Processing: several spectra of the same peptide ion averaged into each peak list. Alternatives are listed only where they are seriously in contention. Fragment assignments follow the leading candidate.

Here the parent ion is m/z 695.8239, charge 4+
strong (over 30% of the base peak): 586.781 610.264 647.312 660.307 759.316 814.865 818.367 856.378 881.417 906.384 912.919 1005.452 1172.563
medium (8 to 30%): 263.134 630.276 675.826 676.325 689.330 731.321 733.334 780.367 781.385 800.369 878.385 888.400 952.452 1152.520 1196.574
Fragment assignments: 610.26 [y5], 630.28 [b6], 647.31 [y12^2], 675.83 [y13^2], 676.33 [y13^2 isotope], 731.32 [a7], 733.33 [y14^2], 759.32 [b7], 780.37 [y7], 814.87 [y15^2], 878.39 [a8], 881.42 [y8], 888.40 [y16^2], 906.38 [b8], 952.45 [y9], 1005.45 [b9], 1152.52 [b10], 1196.57 [y11]
Top hit: RTEGGEEFVFYDGPPFATGLPHYGH
Certainty: 0.99
Matched intensity: 70%
Order not shown by the fragments: R1-E6, P15-F16, G19-L20, P21-H25

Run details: Sampled organism(s): Zea mays. Frag. method: CID.